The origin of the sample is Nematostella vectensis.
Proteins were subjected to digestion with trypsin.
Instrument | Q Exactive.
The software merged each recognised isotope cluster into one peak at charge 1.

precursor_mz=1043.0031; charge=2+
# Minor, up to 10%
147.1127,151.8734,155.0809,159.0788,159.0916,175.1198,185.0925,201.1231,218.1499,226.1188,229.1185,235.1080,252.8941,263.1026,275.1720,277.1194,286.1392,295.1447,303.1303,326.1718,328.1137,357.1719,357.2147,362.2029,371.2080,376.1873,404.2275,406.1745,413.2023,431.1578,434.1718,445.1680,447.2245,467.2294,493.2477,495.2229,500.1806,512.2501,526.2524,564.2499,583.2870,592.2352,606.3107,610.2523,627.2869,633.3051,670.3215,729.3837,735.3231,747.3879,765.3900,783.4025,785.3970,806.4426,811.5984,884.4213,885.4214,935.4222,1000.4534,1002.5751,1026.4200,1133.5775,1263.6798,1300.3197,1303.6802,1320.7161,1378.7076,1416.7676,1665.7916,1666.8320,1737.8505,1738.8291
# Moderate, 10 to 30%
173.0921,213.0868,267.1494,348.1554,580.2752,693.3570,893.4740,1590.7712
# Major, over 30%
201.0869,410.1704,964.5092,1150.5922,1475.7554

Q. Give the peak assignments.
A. 147.1127 (y1), 159.0916 (immonium W), 173.0921 (a2), 185.0925 (internal-DP-CO), 201.0869 (b2), 201.1231 (y2-NH3), 213.0868 (internal-DP), 218.1499 (y2), 229.1185 (internal-DI), 235.1080 (internal-FD-CO), 263.1026 (internal-FD), 267.1494 (internal-FF-CO), 275.1720 (y3), 277.1194 (internal-EF), 295.1447 (internal-FF), 326.1718 (internal-PDI), 328.1137 (internal-DPD), 348.1554 (b3), 362.2029 (y4), 371.2080 (internal-IWA), 410.1704 (internal-FFD), 467.2294 (a4), 493.2477 (y5), 495.2229 (b4), 512.2501 (internal-PDIW), 580.2752 (y6), 583.2870 (internal-PDIWA), 592.2352 (b5-H2O), 610.2523 (b5), 670.3215 (internal-PDIWAS), 693.3570 (y7), 806.4426 (y8), 893.4740 (y9), 935.4222 (b8), 964.5092 (y10), 1150.5922 (y11), 1263.6798 (y12), 1378.7076 (y13), 1475.7554 (y14), 1590.7712 (y15), 1737.8505 (y16)

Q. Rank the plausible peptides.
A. AEFFDPDIWASLISMSGAK
Est. probability: 0.99

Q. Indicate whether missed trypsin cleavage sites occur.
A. None present.

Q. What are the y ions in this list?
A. y1, y2, y3, y4, y5, y6, y7, y8, y9, y10, y11, y12, y13, y14, y15 and y16.

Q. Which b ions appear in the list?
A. b2, b3, b4, b5 and b8.